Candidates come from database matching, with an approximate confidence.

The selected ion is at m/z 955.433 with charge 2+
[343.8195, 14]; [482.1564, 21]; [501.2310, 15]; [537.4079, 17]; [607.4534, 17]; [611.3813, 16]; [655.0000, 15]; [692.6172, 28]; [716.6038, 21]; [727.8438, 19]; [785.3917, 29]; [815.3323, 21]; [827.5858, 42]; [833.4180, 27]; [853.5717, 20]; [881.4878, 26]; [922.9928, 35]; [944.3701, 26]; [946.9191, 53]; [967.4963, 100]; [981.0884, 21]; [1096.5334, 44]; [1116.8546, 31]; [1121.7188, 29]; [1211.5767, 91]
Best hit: [Gln->pyro-Glu]-QDDTGAKDEPQQLDNPR (prob. 60%)
What each peak is: b5-H2O (482.1564) | precursor-NH3++ (946.9191) | y8 (967.4963) | y9 (1096.5334) | y10 (1211.5767)

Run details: Organism: Arabidopsis thaliana. Sample details: strain: Col-0; time: 2.5 weeks growth; medium: soil, 16 hour photoperiod. Enzyme: trypsin. MS/MS acquired on Q Exactive.